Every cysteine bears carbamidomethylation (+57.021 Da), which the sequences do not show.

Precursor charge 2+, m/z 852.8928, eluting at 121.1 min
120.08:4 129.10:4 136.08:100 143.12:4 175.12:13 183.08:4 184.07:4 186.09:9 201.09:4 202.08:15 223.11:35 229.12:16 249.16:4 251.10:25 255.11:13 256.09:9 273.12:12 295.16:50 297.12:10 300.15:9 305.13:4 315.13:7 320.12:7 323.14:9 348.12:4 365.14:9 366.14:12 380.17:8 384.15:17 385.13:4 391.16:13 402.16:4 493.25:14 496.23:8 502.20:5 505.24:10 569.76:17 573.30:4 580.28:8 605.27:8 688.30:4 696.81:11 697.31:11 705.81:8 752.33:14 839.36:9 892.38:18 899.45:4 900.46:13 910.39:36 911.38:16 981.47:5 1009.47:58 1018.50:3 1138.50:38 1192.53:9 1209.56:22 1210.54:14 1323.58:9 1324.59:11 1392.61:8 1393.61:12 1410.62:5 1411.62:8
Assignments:
| m/z | ion |
|---|---|
| 295.16 | y2 +YL |
| 496.23 | y4 +NS |
| 186.09 | b2 +AN |
| 323.14 | b3 +H |
| 380.17 | b4 +G |
| 493.25 | b5 +L |
| 580.28 | b6 +S |
| 752.33 | b8 +GD |
| 839.36 | b9 +S |
| 910.39 | b10 +A |
| 1009.47 | b11 +V |
| 505.24 | b11^2 |
| 1138.50 | b12 +E |
| 569.76 | b12^2 |
| 1209.56 | b13 +A |
| 605.27 | b13^2 |
| 1323.58 | b14 +N |
| 1410.62 | b15 +S |
| 705.81 | b15^2 |
| 305.13 | b3-H2O |
| 892.38 | b10-H2O |
| 1192.53 | b13-NH3 |
| 1392.61 | b15-H2O |
| 1393.61 | b15-NH3 |
| 696.81 | b15-H2O^2 |
| 697.31 | b15-NH3^2 |
| 981.47 | a11 |
| 183.08 | internal-EA-H2O |
| 184.07 | internal-NS-H2O |
| 201.09 | internal-EA |
| 202.08 | internal-NS |
| 223.11 | internal-SY-CO |
| 229.12 | internal-VE |
| 251.10 | internal-SY |
| 255.11 | internal-ANS-H2O |
| 273.12 | internal-ANS |
| 297.12 | internal-EAN-H2O |
| 300.15 | internal-AVE |
| 315.13 | internal-EAN |
| 365.14 | internal-NSY |
| 136.08 | imm. Y |
| 1324.59 | b14 M+1 |
Peptide: ANHGLSGDSAVEANSYL (0.99)
Molecular formula: C71H109N21O28; Theoretical neutral mass: 1703.7751 Da; Precursor error: -2.4 ppm; Backbone bonds with an ion: 13 of 16; Neutral mass: 1703.771 Da

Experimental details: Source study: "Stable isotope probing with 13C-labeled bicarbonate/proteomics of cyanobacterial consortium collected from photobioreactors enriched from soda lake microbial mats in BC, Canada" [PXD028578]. In terms of species, the sample is from Phormidium sp. OSCR. Cell pellets lysed in SDT buffer with bead beating and heating; FASP tryptic digestion; nanoLC on 50 cm PepMap C18 column, 260 min gradient, Q Exactive Plus Orbitrap; 13C/12C of peptides by Calis-p. Conditions of this sample: material: cell pellet; treatment: 13C-bicarbonate (2% 13C); setting: stirred photobioreactor, 16:8 h light:dark. Digest: trypsin. The data were collected using HCD fragmentation.